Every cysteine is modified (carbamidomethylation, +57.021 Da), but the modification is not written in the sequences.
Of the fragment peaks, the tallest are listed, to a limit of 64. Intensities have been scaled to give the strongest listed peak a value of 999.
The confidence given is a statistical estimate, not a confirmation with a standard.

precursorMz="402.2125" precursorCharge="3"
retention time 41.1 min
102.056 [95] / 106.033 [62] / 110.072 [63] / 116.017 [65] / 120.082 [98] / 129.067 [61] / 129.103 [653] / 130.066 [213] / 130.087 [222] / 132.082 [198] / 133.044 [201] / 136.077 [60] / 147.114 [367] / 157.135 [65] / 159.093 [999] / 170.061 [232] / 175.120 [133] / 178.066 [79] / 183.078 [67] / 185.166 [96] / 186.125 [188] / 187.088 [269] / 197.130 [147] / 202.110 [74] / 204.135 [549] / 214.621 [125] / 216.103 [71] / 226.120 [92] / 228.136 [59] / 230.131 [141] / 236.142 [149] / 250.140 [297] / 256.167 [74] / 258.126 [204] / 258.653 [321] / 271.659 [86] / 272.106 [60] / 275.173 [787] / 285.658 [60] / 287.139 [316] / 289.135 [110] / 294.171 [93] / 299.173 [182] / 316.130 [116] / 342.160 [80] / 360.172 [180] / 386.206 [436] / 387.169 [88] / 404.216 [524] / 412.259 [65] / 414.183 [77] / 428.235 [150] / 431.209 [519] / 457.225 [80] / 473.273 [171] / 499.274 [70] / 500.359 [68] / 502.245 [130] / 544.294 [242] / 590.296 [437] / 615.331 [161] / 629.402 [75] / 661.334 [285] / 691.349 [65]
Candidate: CKAAIAWEAGK (0.99)
Calculated mass: 1203.6070 Da
Error: +7.2 ppm
Share of listed intensity explained: 65%
Bond coverage: 9 of 10
From protein: All-trans-retinol dehydrogenase [NAD(+)] ADH4 (ADH4, P08319)
Protein positions: 10-20
Order not shown by the fragments: C1-K2
Fragment annotation:
- imm E, 102.056
- int(AG), 129.067
- y1-H2O, 129.103
- y1-NH3, 130.087
- a1, 133.044
- y1, 147.114
- imm W, 159.093
- y2-H2O, 186.125
- y2, 204.135
- int(AW-CO), 230.131
- int(AAI), 256.167
- int(AW), 258.126
- b2-NH3, 272.106
- y3, 275.173
- y5-NH3^2+, 287.139
- b2, 289.135
- int(WE), 316.130
- b3-H2O, 342.160
- b3, 360.172
- y4-H2O, 386.206
- int(AWE), 387.169
- y4, 404.216
- b4-NH3, 414.183
- b4, 431.209
- b5, 544.294
- y5, 590.296
- b6, 615.331
- y6, 661.334

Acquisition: The sample was obtained from Homo sapiens. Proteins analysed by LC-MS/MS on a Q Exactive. Recorded for this sample: method: Q Exactive, LC-MS/MS. Enzyme: trypsin. Fragmentation technique: HCD.